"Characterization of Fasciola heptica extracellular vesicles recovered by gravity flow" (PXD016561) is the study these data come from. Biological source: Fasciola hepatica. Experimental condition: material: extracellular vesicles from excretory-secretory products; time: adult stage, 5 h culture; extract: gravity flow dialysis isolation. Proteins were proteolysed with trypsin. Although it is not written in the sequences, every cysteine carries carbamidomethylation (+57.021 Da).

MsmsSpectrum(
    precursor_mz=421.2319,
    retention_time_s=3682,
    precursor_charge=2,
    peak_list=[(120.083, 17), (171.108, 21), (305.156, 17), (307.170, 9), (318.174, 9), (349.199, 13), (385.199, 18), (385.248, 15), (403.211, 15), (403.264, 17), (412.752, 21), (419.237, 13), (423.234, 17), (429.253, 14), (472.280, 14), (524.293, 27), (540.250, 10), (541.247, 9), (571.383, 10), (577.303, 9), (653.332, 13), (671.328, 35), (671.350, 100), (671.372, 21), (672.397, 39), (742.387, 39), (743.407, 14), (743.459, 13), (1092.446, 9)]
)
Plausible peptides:
  VAFTTFR (prob. 0.95)
Modifications: none; Elemental formula: C40H60N10O10; Error: -0.2 ppm; Share of listed intensity explained: 37%; Bond coverage: 3 of 6; From protein: Hepatocyte growth factor-regulated tyrosine kinase substrate (D915_008640, A0A4E0REU2); Protein positions: 162-168; Organism: Fasciola hepatica; Neutral mass: 840.449 Da; Order not shown by the fragments: F3-T4, T5-R7
Peaks accounted for: 671.350 -> y5, 742.387 -> y6, 423.234 -> y3, 120.083 -> immonium F, 305.156 -> y2-NH3, 419.237 -> b4, 653.332 -> y5-H2O